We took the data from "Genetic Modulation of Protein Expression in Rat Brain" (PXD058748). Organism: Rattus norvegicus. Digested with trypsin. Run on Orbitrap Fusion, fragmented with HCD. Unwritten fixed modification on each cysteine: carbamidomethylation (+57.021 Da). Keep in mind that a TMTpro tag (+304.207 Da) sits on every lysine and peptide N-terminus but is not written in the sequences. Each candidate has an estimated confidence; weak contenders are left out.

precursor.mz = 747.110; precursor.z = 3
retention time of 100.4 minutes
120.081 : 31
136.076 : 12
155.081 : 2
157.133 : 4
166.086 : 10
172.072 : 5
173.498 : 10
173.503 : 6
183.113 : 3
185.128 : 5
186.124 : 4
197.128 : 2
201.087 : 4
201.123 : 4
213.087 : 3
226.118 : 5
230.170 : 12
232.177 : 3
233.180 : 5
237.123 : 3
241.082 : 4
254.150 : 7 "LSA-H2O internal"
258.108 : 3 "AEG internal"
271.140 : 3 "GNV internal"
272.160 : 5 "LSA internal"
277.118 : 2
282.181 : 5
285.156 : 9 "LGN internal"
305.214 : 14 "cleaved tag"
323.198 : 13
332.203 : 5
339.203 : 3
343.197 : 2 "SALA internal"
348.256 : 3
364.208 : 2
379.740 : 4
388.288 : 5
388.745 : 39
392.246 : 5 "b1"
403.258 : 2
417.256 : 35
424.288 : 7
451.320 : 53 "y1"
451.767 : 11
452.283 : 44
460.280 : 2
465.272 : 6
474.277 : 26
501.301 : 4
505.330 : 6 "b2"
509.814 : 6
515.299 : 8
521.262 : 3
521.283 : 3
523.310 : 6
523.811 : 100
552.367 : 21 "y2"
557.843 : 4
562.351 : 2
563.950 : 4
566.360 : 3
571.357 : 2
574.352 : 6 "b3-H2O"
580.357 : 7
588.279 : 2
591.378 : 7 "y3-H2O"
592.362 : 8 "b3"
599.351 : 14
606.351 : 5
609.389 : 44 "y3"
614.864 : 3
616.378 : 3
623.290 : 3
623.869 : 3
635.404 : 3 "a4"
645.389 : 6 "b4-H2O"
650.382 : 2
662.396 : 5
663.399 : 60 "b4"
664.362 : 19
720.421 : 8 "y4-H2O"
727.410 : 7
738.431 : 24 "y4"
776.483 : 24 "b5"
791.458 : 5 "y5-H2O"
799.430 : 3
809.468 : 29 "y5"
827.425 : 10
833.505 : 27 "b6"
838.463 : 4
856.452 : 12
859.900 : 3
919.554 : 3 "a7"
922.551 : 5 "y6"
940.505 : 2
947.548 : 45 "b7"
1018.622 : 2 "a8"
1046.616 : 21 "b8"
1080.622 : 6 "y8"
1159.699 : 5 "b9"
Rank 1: SLSALGNVISALAEGTK (secure)
PTMs: only the fixed ones
Elemental formula: C86[13C]14H173N21[15N]4O31
Explained intensity: 44%
Backbone bonds with an ion: 15 of 16
Precursor neutral mass: 2238.308 Da
Order taken from the database: S10-A11